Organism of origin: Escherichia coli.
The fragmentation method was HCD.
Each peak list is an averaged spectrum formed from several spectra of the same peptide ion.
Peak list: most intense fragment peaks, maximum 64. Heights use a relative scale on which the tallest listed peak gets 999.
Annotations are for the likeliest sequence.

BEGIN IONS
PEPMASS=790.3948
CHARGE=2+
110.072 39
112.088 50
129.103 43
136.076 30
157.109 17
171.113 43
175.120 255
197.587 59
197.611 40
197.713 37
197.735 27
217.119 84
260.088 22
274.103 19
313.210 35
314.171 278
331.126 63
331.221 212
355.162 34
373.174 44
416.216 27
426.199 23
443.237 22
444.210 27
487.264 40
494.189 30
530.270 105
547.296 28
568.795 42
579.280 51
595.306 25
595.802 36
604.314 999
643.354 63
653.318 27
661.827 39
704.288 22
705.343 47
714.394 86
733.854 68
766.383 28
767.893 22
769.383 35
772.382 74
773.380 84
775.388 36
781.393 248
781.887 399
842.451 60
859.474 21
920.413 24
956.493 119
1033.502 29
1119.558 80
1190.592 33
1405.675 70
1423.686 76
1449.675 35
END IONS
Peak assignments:
mz,ion
175.120,y1 +R
331.221,y2 +R
547.296,y4 +SE
859.474,y7 +QAL
487.264,y8++ +N
568.795,y9++ +Y
604.314,y10++ +A
661.827,y11++ +D
705.343,y12++ +S
733.854,y13++ +G
171.113,b2 +IG
373.174,b4 +SD
444.210,b5 +A
920.413,b9
1033.502,b10 +L
1405.675,b13 +SER
157.109,y1-H2O
313.210,y2-H2O
443.237,y3-NH3
530.270,y4-NH3
643.354,y5-NH3
714.394,y6-NH3
842.451,y7-NH3
956.493,y8-NH3
1119.558,y9-NH3
1190.592,y10-NH3
595.306,y10-H2O++
595.802,y10-NH3++
653.318,y11-NH3++
1449.675,y13-NH3
355.162,b4-H2O
426.199,b5-H2O
704.288,b7-NH3
416.216,a5
781.393,p-H2O++
781.887,p-NH3++
260.088,int GSD
274.103,int SDA
331.126,int GSDA
112.088,Imm-R-NH3
136.076,Imm-Y
Best candidate: IGSDAYNQALSERR (prob. 99%)
Molecular formula: C65H106N22O24 | Calculated mass: 1578.7750 Da | Intensity explained: 78% | Bond coverage: 11 of 13 | Order not fixed by the main ion series: Q8-A9, S11-E12